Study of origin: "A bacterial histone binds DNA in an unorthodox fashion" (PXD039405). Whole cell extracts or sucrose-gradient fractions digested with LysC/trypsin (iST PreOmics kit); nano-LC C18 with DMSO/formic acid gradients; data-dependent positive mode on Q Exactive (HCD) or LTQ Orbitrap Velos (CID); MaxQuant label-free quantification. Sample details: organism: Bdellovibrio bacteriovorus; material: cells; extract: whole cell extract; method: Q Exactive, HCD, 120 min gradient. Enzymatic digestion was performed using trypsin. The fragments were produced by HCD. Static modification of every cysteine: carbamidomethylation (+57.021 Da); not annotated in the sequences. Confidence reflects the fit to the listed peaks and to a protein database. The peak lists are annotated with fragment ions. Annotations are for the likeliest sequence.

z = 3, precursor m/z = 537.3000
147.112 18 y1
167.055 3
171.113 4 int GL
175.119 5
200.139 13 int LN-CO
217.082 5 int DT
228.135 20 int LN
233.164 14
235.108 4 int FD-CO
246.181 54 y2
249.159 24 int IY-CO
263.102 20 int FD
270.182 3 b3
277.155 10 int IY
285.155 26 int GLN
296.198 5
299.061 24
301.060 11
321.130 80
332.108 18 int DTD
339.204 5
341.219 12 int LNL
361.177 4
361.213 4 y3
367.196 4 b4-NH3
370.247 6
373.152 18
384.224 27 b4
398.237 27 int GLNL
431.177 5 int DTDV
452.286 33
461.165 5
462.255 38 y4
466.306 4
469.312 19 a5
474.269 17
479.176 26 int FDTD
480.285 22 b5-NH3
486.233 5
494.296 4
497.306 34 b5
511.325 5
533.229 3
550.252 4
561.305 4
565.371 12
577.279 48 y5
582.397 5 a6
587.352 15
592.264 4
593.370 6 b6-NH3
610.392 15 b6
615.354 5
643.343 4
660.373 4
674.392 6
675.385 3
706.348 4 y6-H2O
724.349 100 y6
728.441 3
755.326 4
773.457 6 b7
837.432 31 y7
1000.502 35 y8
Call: VGLNLIYLFDTDVK (prob. 99%)
Modified residues: none
Theoretical neutral mass: 1608.8763 Da
Precursor mass error: +1.2 ppm
Intensity explained: 68%
Backbone bonds with an ion: 11 of 13
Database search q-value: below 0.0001
Organism: Bdellovibrio bacteriovorus
Observed mass: 1608.878 Da
Order taken from the database: V1-L3